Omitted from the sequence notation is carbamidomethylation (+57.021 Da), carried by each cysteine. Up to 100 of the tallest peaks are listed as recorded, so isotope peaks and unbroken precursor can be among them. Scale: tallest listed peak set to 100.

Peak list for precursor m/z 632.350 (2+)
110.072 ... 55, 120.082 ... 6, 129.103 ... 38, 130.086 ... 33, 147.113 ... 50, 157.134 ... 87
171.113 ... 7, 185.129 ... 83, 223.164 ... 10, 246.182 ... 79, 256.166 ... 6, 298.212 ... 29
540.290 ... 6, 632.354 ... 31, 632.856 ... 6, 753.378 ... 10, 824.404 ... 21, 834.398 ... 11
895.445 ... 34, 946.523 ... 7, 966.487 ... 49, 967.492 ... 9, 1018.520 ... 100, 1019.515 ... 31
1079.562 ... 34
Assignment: AILAAAGIAEDVK plus a sodium ion in place of a proton (+21.982 Da), site not determined
Estimated probability: 90%
Peak identities:
  129.103 y1-18
  130.086 y1-17
  147.113 y1
  157.134 a2
  171.113 internal GI
  185.129 b2
  246.182 y2
  256.166 internal LAA
  298.212 b3
  540.290 y11^2+
  632.354 parent^2+
  632.856 parent^2+ isotope
  753.378 y7
  824.404 y8
  895.445 y9
  966.487 y10
  967.492 y10 isotope
  1018.520 b11
  1019.515 b11 isotope
  1079.562 y11

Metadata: Digestion: trypsin. Precursors were fragmented using HCD.